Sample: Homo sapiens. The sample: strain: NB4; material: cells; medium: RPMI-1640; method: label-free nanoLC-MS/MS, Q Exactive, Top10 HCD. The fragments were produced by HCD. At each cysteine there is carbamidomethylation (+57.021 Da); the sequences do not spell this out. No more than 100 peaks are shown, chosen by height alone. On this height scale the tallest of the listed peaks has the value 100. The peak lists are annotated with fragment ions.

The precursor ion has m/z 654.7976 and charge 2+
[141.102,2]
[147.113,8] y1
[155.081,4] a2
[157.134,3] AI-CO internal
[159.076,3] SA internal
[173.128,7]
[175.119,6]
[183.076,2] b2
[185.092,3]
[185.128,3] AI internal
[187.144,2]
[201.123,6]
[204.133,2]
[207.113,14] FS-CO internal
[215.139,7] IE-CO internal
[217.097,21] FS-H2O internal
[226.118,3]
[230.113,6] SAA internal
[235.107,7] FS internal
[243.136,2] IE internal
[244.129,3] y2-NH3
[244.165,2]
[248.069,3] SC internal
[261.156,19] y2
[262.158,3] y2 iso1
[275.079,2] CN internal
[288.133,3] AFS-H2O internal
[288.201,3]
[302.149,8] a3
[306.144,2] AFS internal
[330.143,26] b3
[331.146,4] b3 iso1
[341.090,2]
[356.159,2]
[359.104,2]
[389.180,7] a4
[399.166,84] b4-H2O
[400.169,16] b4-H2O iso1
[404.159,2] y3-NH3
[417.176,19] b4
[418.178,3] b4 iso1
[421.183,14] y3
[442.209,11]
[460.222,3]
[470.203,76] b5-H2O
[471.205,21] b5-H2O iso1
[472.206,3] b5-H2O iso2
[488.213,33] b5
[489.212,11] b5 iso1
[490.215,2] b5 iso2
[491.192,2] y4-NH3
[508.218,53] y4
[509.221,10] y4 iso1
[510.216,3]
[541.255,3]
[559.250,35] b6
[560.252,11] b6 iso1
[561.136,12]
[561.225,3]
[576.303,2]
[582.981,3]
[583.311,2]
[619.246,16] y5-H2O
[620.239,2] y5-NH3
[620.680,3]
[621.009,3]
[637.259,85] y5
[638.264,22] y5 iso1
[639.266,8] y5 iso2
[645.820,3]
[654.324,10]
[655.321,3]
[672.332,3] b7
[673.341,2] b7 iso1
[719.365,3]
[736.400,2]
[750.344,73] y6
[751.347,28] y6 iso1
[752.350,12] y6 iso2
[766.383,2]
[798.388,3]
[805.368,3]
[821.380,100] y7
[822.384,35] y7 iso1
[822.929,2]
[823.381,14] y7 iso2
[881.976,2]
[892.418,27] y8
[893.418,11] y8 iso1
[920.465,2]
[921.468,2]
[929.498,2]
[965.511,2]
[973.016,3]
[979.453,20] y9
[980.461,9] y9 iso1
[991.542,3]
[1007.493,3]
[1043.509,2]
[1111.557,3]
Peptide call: (-17.03)-QAFSAAIESCNK
Assignment confidence: confident, 99%
Mods: cyclisation to pyroglutamate on the N-terminus
Mass error: -0.7 ppm
Bond coverage: 10 of 11
Taxon: Homo sapiens
Residues the ladder does not order: Q1-A2